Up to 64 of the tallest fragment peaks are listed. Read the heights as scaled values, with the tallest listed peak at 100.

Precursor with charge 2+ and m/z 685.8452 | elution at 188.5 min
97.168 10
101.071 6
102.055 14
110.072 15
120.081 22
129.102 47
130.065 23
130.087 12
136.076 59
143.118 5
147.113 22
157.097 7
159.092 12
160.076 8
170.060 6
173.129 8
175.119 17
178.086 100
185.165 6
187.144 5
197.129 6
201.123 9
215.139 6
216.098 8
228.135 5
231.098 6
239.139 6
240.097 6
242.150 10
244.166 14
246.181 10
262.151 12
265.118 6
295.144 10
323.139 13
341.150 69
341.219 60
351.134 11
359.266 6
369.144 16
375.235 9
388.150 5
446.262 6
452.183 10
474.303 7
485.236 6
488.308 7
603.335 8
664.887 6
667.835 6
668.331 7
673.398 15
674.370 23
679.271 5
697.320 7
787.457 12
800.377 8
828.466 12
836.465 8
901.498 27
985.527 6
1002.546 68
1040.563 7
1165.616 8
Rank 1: [Acetyl]-YYTNLADELVK
Estimated confidence: likely, 75%
Could also be: something unlisted - unlikely, 25%
Neutral mass: 1369.676 Da
Ions assigned: y1 +K 147.11, y2 +V 246.18, y3 +L 359.27, y4 +E 488.31, y5 +D 603.34, y6 +A 674.37, y7 +L 787.46, y8 +N 901.50, y9 +T 1002.55, y10 +Y 1165.62, b2 +[Acetyl]-YY 369.14, b5 +TNL 697.32, y1-18 129.10, y1-17 130.09, y9-17 985.53, b2-18 351.13, b3-18 452.18, a1 178.09, a2 341.15, int TN 216.10, int NL 228.14, int YT 265.12, imm(E) 102.06, imm(Y) 136.08

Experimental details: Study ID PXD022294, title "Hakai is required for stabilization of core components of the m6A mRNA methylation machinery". Material from Drosophila melanogaster was analysed. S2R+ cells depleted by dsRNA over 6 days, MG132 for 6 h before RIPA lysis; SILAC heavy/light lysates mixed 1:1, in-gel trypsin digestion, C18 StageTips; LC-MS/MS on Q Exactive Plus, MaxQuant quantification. Experimental condition: strain: S2R+; material: cells; genotype: control knockdown (lacZ dsRNA). Proteins were cut into peptides with trypsin. Instrument: Q Exactive Plus, HCD.